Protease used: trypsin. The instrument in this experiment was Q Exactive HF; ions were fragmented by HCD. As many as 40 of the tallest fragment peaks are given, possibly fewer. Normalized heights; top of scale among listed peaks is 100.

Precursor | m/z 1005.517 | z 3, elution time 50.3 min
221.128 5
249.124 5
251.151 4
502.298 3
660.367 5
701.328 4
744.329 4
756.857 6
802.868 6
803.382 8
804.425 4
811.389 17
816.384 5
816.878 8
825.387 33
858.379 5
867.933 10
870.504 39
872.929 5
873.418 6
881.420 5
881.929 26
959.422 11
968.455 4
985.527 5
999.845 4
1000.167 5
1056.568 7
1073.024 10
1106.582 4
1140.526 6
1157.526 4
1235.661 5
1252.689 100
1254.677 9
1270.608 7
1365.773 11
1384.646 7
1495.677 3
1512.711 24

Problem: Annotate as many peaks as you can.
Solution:
221.128,a2
249.124,b2
251.151,HL internal
502.298,y4
660.367,y6
744.329,b7
756.857,b14^2
816.384,b15-H2O^2
816.878,b15-NH3^2
825.387,b15^2
858.379,b8
870.504,y8
872.929,b16-H2O^2
873.418,b16-NH3^2
881.929,b16^2
959.422,b9
985.527,y9
999.845,precursor-NH3^3
1056.568,y10
1073.024,b20^2
1157.526,b11
1235.661,y12-NH3
1252.689,y12
1270.608,b12
1365.773,y13
1384.646,b13
1495.677,b14-NH3
1512.711,b14

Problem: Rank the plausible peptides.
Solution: TFATADHNTPTINQHLPVADPLSANQLK (0.99)

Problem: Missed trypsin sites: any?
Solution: The peptide contains none.

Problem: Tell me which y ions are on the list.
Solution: y4, y6, y8, y9, y10, y12 and y13.

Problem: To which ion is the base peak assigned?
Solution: m/z 1252.689 represents y12, namely the last 12 residues (PVADPLSANQLK), charge 1+.

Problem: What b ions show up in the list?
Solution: b2, b7, b8, b9, b11, b12, b13, b14, b15, b16 and b20.